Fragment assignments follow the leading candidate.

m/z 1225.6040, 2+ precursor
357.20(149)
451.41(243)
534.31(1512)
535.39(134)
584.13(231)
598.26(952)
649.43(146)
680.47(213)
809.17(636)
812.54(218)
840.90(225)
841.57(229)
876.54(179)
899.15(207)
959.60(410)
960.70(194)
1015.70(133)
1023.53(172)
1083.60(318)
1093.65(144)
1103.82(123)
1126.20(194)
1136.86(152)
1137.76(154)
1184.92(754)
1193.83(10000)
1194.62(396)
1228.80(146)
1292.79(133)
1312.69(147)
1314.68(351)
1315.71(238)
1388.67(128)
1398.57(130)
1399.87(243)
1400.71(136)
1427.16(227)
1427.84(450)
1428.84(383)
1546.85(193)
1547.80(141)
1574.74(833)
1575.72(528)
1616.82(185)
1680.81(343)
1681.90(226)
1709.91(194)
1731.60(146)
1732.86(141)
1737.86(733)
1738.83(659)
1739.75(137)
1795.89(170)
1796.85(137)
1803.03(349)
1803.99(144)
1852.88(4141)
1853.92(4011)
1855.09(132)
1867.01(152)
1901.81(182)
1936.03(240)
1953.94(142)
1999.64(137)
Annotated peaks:
- 451.41: y_1
- 584.13: b_6
- 598.26: y_2
- 840.90: y_10^2
- 1314.68: b_12
- 1315.71: b_12+i
- 1399.87: a_13
- 1427.84: b_13
- 1428.84: b_13+i
- 1574.74: b_14
- 1575.72: b_14+i
- 1680.81: y_10
- 1681.90: y_10+i
- 1737.86: b_15
- 1738.83: b_15+i
- 1852.88: b_16
- 1853.92: b_16+i
Sequence: (+42.01)-ASGVQVADEVC(+57.02)RIFYDM(+15.99)K(+304.21) (very high)
Formula: C99[13C]7H168N27[15N]O34S2
Error: +0.4 ppm
Share of listed intensity explained: 42%
Bond coverage: 8 of 17
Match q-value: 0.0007
Precursor neutral mass: 2449.193 Da
Residues whose order the peaks leave open: A1-V6, A7-D8, E9-R12

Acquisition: Species sampled: Rattus rattus. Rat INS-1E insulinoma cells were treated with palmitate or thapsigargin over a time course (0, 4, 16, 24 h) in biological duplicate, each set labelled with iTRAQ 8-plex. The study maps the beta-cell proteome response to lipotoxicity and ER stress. Sample conditions: material: INS-1E insulinoma cells; strain: INS-1E. Protease: trypsin. Measured on LTQ Orbitrap Velos (CID). Fragment masses are of low resolution, good to about 0.5 m/z.